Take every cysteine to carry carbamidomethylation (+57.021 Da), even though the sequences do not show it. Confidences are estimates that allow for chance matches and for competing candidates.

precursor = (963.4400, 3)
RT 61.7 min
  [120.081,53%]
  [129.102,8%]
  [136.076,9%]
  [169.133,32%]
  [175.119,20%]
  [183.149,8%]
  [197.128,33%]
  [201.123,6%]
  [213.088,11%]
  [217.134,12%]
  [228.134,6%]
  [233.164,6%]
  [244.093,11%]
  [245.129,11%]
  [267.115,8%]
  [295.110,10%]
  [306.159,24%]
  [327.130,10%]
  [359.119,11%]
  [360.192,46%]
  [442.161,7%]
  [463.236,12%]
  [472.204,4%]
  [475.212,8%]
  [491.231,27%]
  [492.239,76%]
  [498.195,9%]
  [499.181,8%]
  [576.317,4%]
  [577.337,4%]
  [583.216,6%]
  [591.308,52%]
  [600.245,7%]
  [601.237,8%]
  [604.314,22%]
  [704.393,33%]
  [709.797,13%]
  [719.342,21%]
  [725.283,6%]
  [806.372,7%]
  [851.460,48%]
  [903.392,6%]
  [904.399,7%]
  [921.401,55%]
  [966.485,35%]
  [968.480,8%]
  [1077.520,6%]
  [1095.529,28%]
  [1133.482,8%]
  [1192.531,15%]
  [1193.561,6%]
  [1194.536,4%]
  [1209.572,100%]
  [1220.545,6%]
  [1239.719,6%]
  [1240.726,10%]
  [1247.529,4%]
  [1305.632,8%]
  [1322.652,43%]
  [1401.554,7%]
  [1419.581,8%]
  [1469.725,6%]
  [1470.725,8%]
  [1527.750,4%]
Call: PVYMLDSDPDNNGFINEDFIVWMR at M+1
How sure: probable, 85%
Other possibilities: none
Mods: none
Theoretical neutral mass: 2886.2993 Da
Bonds covered: 20 of 23
Source protein: Cell cycle control protein 50A (TMEM30A, Q9NV96)
Residues: 239-262
Annotated peaks:
  [120.081,53%] "imm(F)"
  [129.102,8%] "?"
  [136.076,9%] "imm(Y)"
  [169.133,32%] "a2"
  [175.119,20%] "y1"
  [183.149,8%] "?"
  [197.128,33%] "b2"
  [201.123,6%] "?"
  [213.088,11%] "DP internal"
  [217.134,12%] "?"
  [228.134,6%] "IN internal"
  [233.164,6%] "?"
  [244.093,11%] "NE internal"
  [245.129,11%] "?"
  [267.115,8%] "YM-CO internal"
  [295.110,10%] "YM internal"
  [306.159,24%] "y2"
  [327.130,10%] "PDN internal"
  [359.119,11%] "NED internal"
  [360.192,46%] "b3"
  [442.161,7%] "?"
  [463.236,12%] "a4"
  [472.204,4%] "INED internal"
  [475.212,8%] "y3-NH3"
  [491.231,27%] "b4"
  [492.239,76%] "y3"
  [498.195,9%] "PDNNG internal"
  [499.181,8%] "?"
  [576.317,4%] "a5"
  [577.337,4%] "?"
  [583.216,6%] "?"
  [591.308,52%] "y4"
  [600.245,7%] "?"
  [601.237,8%] "?"
  [604.314,22%] "b5"
  [704.393,33%] "y5"
  [709.797,13%] "?"
  [719.342,21%] "b6"
  [725.283,6%] "?"
  [806.372,7%] "b7"
  [851.460,48%] "y6"
  [903.392,6%] "b8-H2O"
  [904.399,7%] "b8-H2O 13C"
  [921.401,55%] "b8"
  [966.485,35%] "y7"
  [968.480,8%] "?"
  [1077.520,6%] "y8-H2O"
  [1095.529,28%] "y8"
  [1133.482,8%] "b10"
  [1192.531,15%] "?"
  [1193.561,6%] "?"
  [1194.536,4%] "?"
  [1209.572,100%] "y9"
  [1220.545,6%] "?"
  [1239.719,6%] "?"
  [1240.726,10%] "?"
  [1247.529,4%] "b11"
  [1305.632,8%] "y10-NH3"
  [1322.652,43%] "y10"
  [1401.554,7%] "b13-NH3"
  [1419.581,8%] "?"
  [1469.725,6%] "y11"
  [1470.725,8%] "y11 13C"
  [1527.750,4%] "?"

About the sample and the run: The sample was taken from Homo sapiens. Proteolytic enzyme: trypsin. Fragmentation | HCD.